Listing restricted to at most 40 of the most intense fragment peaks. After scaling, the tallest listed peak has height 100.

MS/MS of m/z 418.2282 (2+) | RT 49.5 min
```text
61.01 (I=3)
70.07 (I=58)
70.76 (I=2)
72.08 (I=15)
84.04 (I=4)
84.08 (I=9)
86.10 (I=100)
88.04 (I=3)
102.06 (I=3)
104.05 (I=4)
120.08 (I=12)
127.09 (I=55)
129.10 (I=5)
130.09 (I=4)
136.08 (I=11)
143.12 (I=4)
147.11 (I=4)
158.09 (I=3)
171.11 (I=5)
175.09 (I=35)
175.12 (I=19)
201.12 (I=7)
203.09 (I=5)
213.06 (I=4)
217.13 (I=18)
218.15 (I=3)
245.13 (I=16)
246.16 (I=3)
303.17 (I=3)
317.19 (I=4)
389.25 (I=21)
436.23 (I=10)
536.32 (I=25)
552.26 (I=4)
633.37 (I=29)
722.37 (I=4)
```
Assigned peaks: 175.12 y1, 389.25 y3, 536.32 y4, 633.37 y5, 317.19 y5^2+, 203.09 b2, 158.09 y1-NH3, 175.09 a2, 217.13 int(PF-CO), 245.13 int(PF), 70.07 P immonium, 86.10 L/I immonium, 104.05 M immonium, 120.08 F immonium
Peptide matches:
1. AMPFLTR 0.95
Theoretical neutral mass: 834.4422 Da
Precursor mass error: -0.4 ppm
Explained intensity: 68%
Bonds covered: 4 of 6
Observed mass: 834.442 Da

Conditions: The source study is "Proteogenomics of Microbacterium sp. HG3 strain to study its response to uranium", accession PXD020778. The sample derives from Microbacterium sp. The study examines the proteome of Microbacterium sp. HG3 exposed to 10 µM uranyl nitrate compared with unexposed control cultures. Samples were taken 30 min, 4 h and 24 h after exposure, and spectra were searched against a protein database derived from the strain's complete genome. Digestion: trypsin. Acquired on Q Exactive HF.